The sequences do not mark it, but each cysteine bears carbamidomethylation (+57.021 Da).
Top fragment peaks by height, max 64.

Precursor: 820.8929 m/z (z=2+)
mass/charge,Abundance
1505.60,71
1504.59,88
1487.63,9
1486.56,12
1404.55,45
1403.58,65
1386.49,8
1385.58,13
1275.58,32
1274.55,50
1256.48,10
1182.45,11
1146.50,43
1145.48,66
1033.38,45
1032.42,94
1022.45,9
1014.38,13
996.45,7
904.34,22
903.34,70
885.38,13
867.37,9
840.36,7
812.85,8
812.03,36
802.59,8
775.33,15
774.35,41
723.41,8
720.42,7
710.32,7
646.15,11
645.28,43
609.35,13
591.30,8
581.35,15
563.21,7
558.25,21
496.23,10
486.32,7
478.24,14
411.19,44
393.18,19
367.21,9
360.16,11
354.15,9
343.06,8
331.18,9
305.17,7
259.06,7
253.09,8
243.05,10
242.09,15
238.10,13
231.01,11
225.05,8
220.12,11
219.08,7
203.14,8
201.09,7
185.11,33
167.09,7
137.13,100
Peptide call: K[+8.0142]TEELEEESFPER[+10.0083], very high, 99%
Mods: a heavy SILAC label on K1 and a heavy SILAC label on R13
Molecular formula: C57[13C]12H107N11[15N]6O28
Monoisotopic mass: 1639.7696 Da
Error: +1.0 ppm
Explained intensity: 79%
Backbone bonds with an ion: 11 of 12
Protein: Thyroid hormone receptor-associated protein 3 (THRAP3, Q9Y2W1)
Position in protein: 486-498
Precursor neutral mass: 1639.771 Da
Peak assignments: 1032.42 = y8, 1504.59 = y12, 1505.60 = y12 13C, 903.34 = y7, 1145.48 = y9, 1403.58 = y11, 1274.55 = y10, 1033.38 = y8 13C, 1404.55 = y11 13C, 411.19 = y3, 1146.50 = y9 13C, 645.28 = y5, 774.35 = y6, 812.03 = prec-H2O++, 185.11 = y1, 1275.58 = y10 13C, 904.34 = y7 13C, 558.25 = y4, 393.18 = y3-H2O, 581.35 = a5, 775.33 = y6 13C, 478.24 = b4-H2O, 885.38 = y7-H2O, 1014.38 = y8-H2O, 238.10 = b2, 609.35 = b5, 1385.58 = y11-H2O, 1486.56 = y12-H2O, 220.12 = b2-H2O, 646.15 = y5 13C, 1256.48 = y10-H2O, 496.23 = b4, 367.21 = b3, 867.37 = b7, 591.30 = b5-H2O, 1386.49 = y11-H2O 13C, 996.45 = b8, 167.09 = y1-H2O, 710.32 = a6, 720.42 = b6-H2O

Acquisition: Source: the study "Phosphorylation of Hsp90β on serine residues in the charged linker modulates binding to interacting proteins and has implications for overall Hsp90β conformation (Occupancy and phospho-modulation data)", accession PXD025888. Sample species: Homo sapiens. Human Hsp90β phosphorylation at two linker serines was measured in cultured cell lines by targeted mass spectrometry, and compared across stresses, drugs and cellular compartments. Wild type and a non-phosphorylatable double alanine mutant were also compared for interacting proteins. The experiment used Orbitrap Fusion as its mass spectrometer. Expect fragment mass errors of up to 0.5 m/z.